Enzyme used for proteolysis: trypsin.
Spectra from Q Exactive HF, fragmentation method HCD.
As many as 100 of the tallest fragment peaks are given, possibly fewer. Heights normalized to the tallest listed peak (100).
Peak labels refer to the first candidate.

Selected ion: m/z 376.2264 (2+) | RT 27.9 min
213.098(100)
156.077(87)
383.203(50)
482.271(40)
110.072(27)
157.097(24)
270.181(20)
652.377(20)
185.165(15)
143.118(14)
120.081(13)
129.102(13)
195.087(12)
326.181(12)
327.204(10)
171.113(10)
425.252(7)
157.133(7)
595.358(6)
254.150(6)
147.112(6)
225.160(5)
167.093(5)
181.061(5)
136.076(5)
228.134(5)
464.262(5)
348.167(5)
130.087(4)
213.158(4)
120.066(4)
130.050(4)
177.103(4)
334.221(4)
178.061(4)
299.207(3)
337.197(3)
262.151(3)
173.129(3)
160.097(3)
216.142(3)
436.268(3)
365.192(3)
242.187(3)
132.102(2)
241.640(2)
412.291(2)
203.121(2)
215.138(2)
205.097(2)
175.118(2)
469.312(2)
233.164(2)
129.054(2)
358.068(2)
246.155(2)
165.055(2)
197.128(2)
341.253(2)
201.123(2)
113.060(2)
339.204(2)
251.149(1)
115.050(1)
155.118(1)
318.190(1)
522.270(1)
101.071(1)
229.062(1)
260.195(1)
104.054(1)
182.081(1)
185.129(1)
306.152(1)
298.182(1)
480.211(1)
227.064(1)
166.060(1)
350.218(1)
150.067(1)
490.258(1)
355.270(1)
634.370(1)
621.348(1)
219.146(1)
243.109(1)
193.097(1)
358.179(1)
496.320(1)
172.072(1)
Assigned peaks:
- y1, 156.077
- y2, 213.098
- y3, 326.181
- y4, 383.203
- y5, 482.271
- y5++, 241.640
- y6, 595.358
- y6++, 298.182
- y7, 652.377
- b2, 157.097
- b3, 270.181
- y2-H2O, 195.087
- y4-H2O, 365.192
- a2, 129.102
- a3, 242.187
- int(GI-CO), 143.118
- int(GI), 171.113
- int(IV-CO), 185.165
- int(IV), 213.158
- int(GIG), 228.134
- int(GIVG), 327.204
- Imm-H, 110.072
Candidates:
1. VGIVGIGH (confidence 0.99)
Monoisotopic mass: 750.4388 Da | Precursor error: -0.8 ppm | Explained intensity: 72% | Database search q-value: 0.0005 | Measured neutral mass: 750.438 Da | Termini: one end was not made by the enzyme | Order not shown by the fragments: none